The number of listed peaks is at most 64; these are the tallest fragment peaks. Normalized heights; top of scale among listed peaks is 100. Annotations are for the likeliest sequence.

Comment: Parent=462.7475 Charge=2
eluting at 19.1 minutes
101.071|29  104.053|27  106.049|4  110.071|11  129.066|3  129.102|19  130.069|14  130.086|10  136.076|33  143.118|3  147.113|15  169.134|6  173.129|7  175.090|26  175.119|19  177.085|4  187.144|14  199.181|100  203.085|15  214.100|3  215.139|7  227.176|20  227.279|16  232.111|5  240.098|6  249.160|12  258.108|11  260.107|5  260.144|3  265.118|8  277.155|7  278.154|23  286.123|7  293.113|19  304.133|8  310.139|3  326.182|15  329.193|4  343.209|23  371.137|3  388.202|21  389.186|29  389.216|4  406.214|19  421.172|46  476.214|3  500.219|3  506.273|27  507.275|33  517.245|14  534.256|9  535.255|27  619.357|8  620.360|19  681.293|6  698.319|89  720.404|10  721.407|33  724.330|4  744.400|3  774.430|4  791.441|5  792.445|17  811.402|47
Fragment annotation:
101.071  imm Q
104.053  imm M
129.102  y1-H2O
130.086  y1-NH3
136.076  imm Y
147.113  y1
199.181  a2
227.176  b2
232.111  int QM-CO
240.098  int EQ-H2O
249.160  int LY-CO
258.108  int EQ
260.107  int QM
260.144  y2-H2O
265.118  int YE-CO
277.155  int LY
278.154  y2
293.113  int YE
388.202  y3-H2O
389.186  y3-NH3
406.214  y3
421.172  int YEQ
517.245  y4-H2O
534.256  int LYEQ
535.255  y4
681.293  y5-NH3
698.319  y5
811.402  y6
ID: ILYEQMK (99%)
Mods: none
Molecular formula: C42H69N9O12S
Calculated monoisotopic mass: 923.4786 Da
Error: +2.0 ppm
Bond coverage: 6 of 6
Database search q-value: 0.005
Probably mixed in: MATLYPAR [z=2] - y1 175.119, b2 203.085, b3 304.133, y3 343.209, y4 506.273, y5 619.357, y6 720.404, y7 791.441

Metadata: Digested with trypsin. Fragmentation | HCD.